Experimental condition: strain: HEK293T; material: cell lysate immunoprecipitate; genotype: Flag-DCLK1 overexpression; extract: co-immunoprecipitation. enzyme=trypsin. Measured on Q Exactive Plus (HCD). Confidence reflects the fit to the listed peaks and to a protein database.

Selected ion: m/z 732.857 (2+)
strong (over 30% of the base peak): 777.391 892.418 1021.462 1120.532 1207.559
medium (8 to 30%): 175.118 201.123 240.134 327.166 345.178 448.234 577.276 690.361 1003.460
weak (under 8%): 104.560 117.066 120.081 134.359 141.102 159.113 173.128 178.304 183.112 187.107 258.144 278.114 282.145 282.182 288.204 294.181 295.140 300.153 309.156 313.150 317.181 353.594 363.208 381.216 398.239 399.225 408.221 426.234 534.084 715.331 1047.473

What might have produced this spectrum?
GSLSVEDSLEC[Carbamidomethyl]LR (almost certain, 99%)

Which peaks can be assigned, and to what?
| m/z | ion |
|---|---|
| 175.118 | y1 +R |
| 288.204 | y2 +L |
| 448.234 | y3 +C[Carbamidomethyl] |
| 577.276 | y4 +E |
| 690.361 | y5 +L |
| 777.391 | y6 +S |
| 892.418 | y7 +D |
| 1021.462 | y8 +E |
| 1120.532 | y9 +V |
| 1207.559 | y10 +S |
| 258.144 | b3 +GSL |
| 345.178 | b4 +S |
| 1003.460 | y8-H2O |
| 240.134 | b3-H2O |
| 327.166 | b4-H2O |
| 426.234 | b5-H2O |
| 117.066 | a2 |
| 317.181 | a4 |
| 159.113 | int(SV-CO) |
| 173.128 | int(SL-CO) |
| 183.112 | int(SL-H2O) |
| 187.107 | int(SV) |
| 201.123 | int(SL) |

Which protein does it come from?
Clathrin heavy chain 1 (CLTC, Q00610), residues 656 to 668.